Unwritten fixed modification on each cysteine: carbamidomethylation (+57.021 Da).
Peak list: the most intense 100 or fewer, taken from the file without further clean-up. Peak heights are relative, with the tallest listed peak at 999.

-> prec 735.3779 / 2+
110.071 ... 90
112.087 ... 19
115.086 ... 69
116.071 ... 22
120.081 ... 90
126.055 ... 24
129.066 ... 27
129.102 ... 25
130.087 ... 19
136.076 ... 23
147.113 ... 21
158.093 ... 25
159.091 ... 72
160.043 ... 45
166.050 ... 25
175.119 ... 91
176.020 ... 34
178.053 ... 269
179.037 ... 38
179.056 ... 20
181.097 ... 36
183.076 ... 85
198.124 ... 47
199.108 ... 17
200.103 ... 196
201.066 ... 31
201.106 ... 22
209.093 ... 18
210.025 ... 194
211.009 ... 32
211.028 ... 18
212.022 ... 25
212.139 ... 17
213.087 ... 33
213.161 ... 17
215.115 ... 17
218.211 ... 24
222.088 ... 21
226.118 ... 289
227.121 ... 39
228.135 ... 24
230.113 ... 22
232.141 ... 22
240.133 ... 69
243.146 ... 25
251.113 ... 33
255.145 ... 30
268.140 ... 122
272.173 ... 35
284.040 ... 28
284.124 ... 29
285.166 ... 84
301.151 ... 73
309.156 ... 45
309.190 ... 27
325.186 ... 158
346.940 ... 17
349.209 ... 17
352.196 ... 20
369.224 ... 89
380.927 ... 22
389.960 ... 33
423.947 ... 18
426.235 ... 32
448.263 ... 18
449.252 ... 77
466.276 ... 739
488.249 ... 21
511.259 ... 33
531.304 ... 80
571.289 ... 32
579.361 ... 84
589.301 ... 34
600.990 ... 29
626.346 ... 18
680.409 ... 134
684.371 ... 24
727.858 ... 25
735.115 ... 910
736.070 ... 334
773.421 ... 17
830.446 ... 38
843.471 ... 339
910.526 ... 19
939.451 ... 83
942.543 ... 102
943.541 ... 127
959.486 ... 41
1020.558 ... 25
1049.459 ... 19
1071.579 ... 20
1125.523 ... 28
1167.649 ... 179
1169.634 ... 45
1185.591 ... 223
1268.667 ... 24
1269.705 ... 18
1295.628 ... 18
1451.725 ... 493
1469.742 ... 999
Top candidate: QRPEQ(+0.98)GLEWIGR, probability 90%
Mods: deamidation on Q5
Calculated monoisotopic mass: 1468.7423 Da
Precursor mass error: -0.7 ppm
Backbone bonds with an ion: 8 of 11
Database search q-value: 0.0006
Precursor neutral mass: 1468.741 Da
Annotated peaks:
m/z 112.087: imm R-17
m/z 158.093: y1-17
m/z 159.091: imm W
m/z 175.119: y1
m/z 215.115: y2-17
m/z 232.141: y2
m/z 268.140: b2-17
m/z 285.166: b2
m/z 511.259: b4
m/z 531.304: y4
m/z 773.421: y6
m/z 830.446: y7
m/z 939.451: b8
m/z 959.486: y8
m/z 1125.523: b9
m/z 1185.591: y10
m/z 1295.628: b11
m/z 1469.742: precursor

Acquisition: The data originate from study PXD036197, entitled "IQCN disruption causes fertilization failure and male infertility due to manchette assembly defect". Organism: Mus musculus. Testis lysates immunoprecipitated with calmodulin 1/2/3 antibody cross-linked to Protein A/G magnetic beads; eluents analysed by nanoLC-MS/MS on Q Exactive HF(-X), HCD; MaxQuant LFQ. Digestion enzyme: trypsin. Instrument of acquisition: Q Exactive HF. Fragment peaks have been charge-reduced to 1+ wherever their charge could be determined.